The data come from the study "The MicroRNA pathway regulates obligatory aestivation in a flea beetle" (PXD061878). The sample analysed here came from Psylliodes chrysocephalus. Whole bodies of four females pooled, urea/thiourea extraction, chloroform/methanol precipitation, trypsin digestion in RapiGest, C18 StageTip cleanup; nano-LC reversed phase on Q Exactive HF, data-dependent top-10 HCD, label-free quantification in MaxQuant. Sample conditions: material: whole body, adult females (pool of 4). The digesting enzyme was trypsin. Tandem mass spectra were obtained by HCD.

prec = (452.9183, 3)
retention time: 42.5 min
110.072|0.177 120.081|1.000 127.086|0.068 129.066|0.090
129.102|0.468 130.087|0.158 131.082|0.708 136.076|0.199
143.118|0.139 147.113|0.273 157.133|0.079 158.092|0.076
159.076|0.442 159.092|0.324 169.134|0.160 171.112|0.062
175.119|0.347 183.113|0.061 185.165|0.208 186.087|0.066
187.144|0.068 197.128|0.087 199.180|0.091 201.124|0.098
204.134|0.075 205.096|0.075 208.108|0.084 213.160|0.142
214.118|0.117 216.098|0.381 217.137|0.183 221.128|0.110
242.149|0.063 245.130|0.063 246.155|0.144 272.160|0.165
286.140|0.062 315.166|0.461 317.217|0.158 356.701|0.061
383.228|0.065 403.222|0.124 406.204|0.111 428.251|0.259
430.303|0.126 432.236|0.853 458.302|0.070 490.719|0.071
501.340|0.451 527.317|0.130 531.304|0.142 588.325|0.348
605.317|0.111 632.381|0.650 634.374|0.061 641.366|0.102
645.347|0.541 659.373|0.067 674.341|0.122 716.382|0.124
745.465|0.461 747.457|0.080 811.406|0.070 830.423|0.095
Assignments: {"y1 +R": 175.119, "y2 +A": 246.155, "y3 +W": 432.236, "y4 +V": 531.304, "y5 +G": 588.325, "y6 +G": 645.347, "y7 +A": 716.382, "y8 +N": 830.423, "b2 +TN": 216.098, "b3 +V": 315.166, "b4 +I": 428.251, "b5 +V": 527.317, "b6 +N": 641.366, "y1-NH3": 158.092, "y3-NH3++": 208.108, "int AGG": 186.087, "int GGV": 214.118, "imm. W": 159.092}
Top hit: TNVIVNAGGVWAR, very strong
Formula: C60H97N19O17 | Precursor mass error: +1.5 ppm | Share of listed intensity explained: 35% | Bond coverage: 11 of 12 | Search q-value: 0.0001 | From protein: Sarcosine dehydrogenase (PSYICH_LOCUS4877, A0A9P0GBV2) | Residues: 232-244 | Protein's organism: Psylliodes chrysocephalus | Observed mass: 1355.733 Da | Stretches of unproven order: T1-N2